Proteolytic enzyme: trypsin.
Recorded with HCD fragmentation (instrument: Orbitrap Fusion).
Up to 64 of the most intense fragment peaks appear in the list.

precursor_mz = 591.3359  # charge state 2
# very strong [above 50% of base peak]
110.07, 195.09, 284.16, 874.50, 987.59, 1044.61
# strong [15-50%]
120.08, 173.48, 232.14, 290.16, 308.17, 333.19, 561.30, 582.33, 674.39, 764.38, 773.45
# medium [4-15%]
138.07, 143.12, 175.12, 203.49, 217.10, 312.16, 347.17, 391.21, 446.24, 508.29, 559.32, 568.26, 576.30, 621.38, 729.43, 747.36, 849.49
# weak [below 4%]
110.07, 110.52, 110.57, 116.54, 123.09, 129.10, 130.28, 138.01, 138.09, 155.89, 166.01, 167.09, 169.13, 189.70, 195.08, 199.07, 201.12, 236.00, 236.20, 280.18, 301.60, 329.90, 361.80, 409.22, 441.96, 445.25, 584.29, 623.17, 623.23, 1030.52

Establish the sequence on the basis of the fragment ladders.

The precursor, m/z 591.3359 with charge state 2+, has neutral mass 1180.657 Da.

y series, C-terminal end first, starting from the mass of water plus a proton (19.018):
y1 175.12: +156.10 = R
y3 333.19: +158.07 = a mass that would fit A + S, or G + T
y5 561.30: +228.11 = a mass that would fit D + L/I, or E + V, or M + P
y6 674.39: +113.09 = L/I
y7 773.45: +99.06 = V
y8 874.50: +101.05 = T
y9 987.59: +113.09 = L/I
y10 1044.61: +57.02 = G
Step from the last y ion to MH+: 137.05 = H

The b ladder begins at 1.007 (a proton) and is read from the N-terminus:
b2 195.09: +194.08 = a mass that would fit G + H
b3 308.17: +113.08 = L/I
b4 409.22: +101.05 = T
b5 508.29: +99.07 = V
b6 621.38: +113.09 = L/I
b8 849.49: +228.11 = a mass that would fit D + L/I, or E + V, or M + P
Going from the last b ion to the whole peptide (MH+ minus water): 314.16 = a mass that would fit K + W

From these steps alone: HGLTVL<228.11><158.07>R. L is written for L/I.

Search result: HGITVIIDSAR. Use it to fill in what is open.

- ID: calculated 228.111, observed 228.11
- SA: calculated 158.069, observed 158.07
Whole peptide: calculated 1180.656 Da, measured 1180.657.

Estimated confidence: 0.99
Annotation: 110.07 Imm-H | 167.09 a2 | 175.12 y1 | 195.09 b2 | 201.12 TV internal | 280.18 a3 | 290.16 b3-H2O | 308.17 b3 | 333.19 y3 | 391.21 b4-H2O | 409.22 b4 | 508.29 b5 | 561.30 y5 | 582.33 prec-H2O++ | 621.38 b6 | 674.39 y6 | 773.45 y7 | 849.49 b8 | 874.50 y8 | 987.59 y9 | 1044.61 y10